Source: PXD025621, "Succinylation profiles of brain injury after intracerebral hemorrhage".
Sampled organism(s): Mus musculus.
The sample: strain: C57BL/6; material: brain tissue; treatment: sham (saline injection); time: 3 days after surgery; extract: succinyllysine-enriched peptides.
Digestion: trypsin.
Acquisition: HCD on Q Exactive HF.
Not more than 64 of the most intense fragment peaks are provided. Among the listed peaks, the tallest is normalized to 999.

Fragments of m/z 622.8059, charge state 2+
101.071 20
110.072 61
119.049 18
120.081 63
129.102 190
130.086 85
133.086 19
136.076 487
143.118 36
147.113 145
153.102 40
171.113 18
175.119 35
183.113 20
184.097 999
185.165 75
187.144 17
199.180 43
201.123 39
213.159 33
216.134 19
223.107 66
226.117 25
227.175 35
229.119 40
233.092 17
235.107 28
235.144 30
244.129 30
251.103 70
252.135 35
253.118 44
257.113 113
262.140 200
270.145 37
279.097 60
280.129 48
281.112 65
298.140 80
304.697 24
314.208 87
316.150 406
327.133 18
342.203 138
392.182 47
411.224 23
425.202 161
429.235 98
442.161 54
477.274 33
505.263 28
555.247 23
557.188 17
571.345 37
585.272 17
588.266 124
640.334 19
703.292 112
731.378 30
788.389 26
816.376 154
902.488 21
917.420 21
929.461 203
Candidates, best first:
  SK[+100.0160]LLDYYDK	90%
Monoisotopic mass: 1243.5972 Da | Precursor error: +0.0 ppm | Intensity explained: 59% | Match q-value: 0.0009 | Organism: Mus musculus | Observed mass: 1243.597 Da | Specificity: one end was not made by the enzyme
Matched peaks:
101.071 20 unknown
110.072 61 unknown
119.049 18 unknown
120.081 63 unknown
129.102 190 y1-H2O
130.086 85 y1-NH3
133.086 19 unknown
136.076 487 imm Y
143.118 36 unknown
147.113 145 y1
153.102 40 unknown
171.113 18 unknown
175.119 35 unknown
183.113 20 unknown
184.097 999 unknown
185.165 75 unknown
187.144 17 unknown
199.180 43 int LL-CO
201.123 39 int LD-CO
213.159 33 unknown
216.134 19 unknown
223.107 66 unknown
226.117 25 unknown
227.175 35 int LL
229.119 40 int LD
233.092 17 unknown
235.107 28 unknown
235.144 30 unknown
244.129 30 y2-H2O
251.103 70 int DY-CO
252.135 35 unknown
253.118 44 unknown
257.113 113 unknown
262.140 200 y2
270.145 37 unknown
279.097 60 int DY
280.129 48 unknown
281.112 65 unknown
298.140 80 b2-H2O
304.697 24 unknown
314.208 87 int K[+100.0160]L-CO
316.150 406 b2
327.133 18 int YY
342.203 138 int K[+100.0160]L
392.182 47 int LDY
411.224 23 b3-H2O
425.202 161 y3
429.235 98 b3
442.161 54 int DYY
477.274 33 unknown
505.263 28 int LLDY
555.247 23 int LDYY
557.188 17 int DYYD
571.345 37 unknown
585.272 17 unknown
588.266 124 y4
640.334 19 unknown
703.292 112 y5
731.378 30 unknown
788.389 26 unknown
816.376 154 y6
902.488 21 unknown
917.420 21 unknown
929.461 203 y7